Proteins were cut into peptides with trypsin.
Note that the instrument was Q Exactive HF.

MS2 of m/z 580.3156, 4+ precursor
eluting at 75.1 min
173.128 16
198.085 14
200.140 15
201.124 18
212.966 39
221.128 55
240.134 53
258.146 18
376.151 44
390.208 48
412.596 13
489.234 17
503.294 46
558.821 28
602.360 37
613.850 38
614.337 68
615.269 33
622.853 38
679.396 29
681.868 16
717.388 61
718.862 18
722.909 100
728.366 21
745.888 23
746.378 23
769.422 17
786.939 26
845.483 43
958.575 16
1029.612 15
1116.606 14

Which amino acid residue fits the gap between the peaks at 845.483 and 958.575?
A gap of 113.092 fits leucine or isoleucine (L/I), residue mass 113.084.

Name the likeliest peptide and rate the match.
EKPYDLQSLQSALKDVITNR [99%]

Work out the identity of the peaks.
722.909 [y13 2+], 614.337 [y11-NH3 2+], 717.388 [y6], 240.134 [b2-H2O], 390.208 [y3], 503.294 [y4], 376.151 [int PYD], 845.483 [y7], 613.850 [y11-H2O 2+], 622.853 [y11 2+], 602.360 [y5], 615.269 [b5-H2O], 679.396 [y12 2+], 558.821 [y10 2+], 786.939 [y14 2+], 746.378 [b6], 728.366 [b6-H2O], 258.146 [b2], 201.124 [int SL], 489.234 [int PYDL], 958.575 [y8], 173.128 [int SL-CO], 1029.612 [y9]

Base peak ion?
The peak at m/z 722.909 is the ion y13 2+, which here means the last 13 residues (SLQSALKDVITNR), charge 2+.